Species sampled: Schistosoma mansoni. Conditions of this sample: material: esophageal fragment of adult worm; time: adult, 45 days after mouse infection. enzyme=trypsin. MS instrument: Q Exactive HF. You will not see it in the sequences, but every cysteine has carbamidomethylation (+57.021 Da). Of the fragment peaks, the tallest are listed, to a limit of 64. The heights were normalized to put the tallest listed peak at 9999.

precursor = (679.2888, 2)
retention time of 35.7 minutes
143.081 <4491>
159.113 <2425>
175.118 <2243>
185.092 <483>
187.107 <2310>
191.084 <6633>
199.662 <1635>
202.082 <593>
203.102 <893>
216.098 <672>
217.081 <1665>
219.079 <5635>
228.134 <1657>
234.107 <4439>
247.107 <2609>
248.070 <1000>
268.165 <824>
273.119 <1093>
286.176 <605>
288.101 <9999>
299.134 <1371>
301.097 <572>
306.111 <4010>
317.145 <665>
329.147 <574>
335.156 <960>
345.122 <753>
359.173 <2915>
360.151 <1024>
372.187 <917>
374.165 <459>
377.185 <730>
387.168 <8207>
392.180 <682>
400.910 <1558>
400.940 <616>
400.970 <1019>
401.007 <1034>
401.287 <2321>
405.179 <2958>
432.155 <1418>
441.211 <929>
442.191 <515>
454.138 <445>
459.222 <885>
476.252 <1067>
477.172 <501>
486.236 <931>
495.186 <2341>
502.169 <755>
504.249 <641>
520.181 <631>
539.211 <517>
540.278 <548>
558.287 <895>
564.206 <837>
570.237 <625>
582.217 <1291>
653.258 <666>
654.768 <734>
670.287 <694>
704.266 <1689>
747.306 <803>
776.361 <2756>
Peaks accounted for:
  234.11 y2 +TN
  335.16 y3 +T
  495.19 y4 +C
  582.22 y5 +S
  653.26 y6 +A
  219.08 b2 +SM
  306.11 b3 +S
  405.18 b4 +V
  504.25 b5 +V
  776.36 b8 +SNA
  216.10 y2-H2O
  217.08 y2-NH3
  317.15 y3-H2O
  477.17 y4-H2O
  564.21 y5-H2O
  288.10 b3-H2O
  387.17 b4-H2O
  486.24 b5-H2O
  191.08 a2
  377.19 a4
  476.25 a5
  670.29 precursor-H2O^2
  159.11 int. SV-CO
  185.09 int. TT-H2O
  187.11 int. SV
  202.08 int. SN
  203.10 int. TT
  248.07 int. SC
  268.17 int. SVV-H2O
  273.12 int. SNA
  286.18 int. SVV
  360.15 int. SNAS
  372.19 int. VSNA
Best hit: SMSVVSNASCTTN - secure
Monoisotopic mass: 1356.5650 Da | Mass error: -1.4 ppm | Intensity explained: 65% | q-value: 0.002 | Measured neutral mass: 1356.563 Da | Termini: one end was not made by the enzyme | Residues whose order the peaks leave open: S1-M2, S6-N7, T12-N13